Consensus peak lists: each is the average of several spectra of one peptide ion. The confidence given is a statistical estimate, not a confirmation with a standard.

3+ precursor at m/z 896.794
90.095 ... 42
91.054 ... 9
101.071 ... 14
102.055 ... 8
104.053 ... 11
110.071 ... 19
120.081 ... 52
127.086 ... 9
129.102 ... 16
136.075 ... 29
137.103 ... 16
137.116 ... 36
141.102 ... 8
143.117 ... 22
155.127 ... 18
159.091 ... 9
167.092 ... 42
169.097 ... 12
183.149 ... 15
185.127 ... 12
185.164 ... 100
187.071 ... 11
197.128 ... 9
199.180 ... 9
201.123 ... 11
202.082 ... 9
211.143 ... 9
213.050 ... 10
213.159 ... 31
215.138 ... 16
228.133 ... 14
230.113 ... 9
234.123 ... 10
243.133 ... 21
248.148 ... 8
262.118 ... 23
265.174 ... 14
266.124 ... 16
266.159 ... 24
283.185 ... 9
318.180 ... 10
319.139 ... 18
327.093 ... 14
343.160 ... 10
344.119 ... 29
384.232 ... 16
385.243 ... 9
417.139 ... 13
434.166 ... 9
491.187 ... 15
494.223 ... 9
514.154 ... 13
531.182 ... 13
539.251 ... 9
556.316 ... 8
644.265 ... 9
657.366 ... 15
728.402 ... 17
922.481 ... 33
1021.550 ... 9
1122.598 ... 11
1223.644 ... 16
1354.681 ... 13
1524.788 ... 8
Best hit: VINDNFGIIEGLM[Carbamidomethyl]TTVH[Carbamidomethyl]ATTATQK (confidence 0.45); else VINDNFGIIE[Carbamidomethyl]GLM[Carbamidomethyl]TTVHATTATQK (confidence 0.10)
Fragment matches (best match):
* 213.159 = b2
* 129.102 = y1-18
* 539.251 = b5-17
* 185.164 = a2
* 318.180 = int FGI
* 319.139 = int NFG
* 343.160 = int IND
* 344.119 = int NDN
* 434.166 = int DNFG
* 491.187 = int NDNF
* 101.071 = imm(Q)
* 102.055 = imm(E)
* 104.053 = imm(M)
* 110.071 = imm(H)
* 120.081 = imm(F)

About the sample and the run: The sample derives from Escherichia coli. Fragmentation was done with HCD.